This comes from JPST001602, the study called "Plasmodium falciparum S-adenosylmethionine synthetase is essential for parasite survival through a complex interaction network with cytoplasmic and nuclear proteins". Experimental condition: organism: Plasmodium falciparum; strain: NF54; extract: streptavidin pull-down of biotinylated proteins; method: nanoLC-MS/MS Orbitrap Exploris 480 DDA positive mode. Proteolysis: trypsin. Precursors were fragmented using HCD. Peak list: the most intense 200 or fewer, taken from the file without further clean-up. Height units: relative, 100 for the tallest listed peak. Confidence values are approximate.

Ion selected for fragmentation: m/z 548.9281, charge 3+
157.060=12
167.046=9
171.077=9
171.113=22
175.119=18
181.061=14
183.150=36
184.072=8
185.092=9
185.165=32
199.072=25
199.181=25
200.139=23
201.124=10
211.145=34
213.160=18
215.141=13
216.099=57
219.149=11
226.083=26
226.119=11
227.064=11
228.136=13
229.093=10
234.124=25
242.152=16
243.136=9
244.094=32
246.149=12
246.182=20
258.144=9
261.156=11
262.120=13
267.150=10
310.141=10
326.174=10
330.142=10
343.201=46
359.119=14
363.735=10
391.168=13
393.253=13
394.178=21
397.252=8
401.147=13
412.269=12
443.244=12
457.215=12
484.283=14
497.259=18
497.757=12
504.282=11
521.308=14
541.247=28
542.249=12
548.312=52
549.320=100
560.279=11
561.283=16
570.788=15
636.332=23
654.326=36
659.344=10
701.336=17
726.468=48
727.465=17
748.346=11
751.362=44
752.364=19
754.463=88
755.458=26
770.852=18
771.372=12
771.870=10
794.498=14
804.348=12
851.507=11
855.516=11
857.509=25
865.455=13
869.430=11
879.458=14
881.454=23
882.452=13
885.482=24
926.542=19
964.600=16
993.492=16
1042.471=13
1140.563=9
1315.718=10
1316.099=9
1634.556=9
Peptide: NENFFNKDDQFVK
Posterior probability: 99%
Other contenders: n/a
Monoisotopic mass: 1643.7580 Da | Bond coverage: 9 of 12 | Precursor neutral mass: 1643.762 Da | Order not fixed by the main ion series: N1-E2, N3-F4, V12-K13
Peak labels:
ion	m/z
y2+	246.182
y3+	393.253
y4+	521.308
y4++	261.156
y5+	636.332
y6+	751.362
y7+	879.458
y8+	993.492
y8++	497.259
y9+	1140.563
y9++	570.788
y11++	701.336
b2+	244.094
y4-NH3+	504.282
b2-H2O+	226.083
b2-NH3+	227.064
a2+	216.099
a3+	330.142
internal DDQ	359.119
y8++ iso1	497.757
y6+ iso1	752.364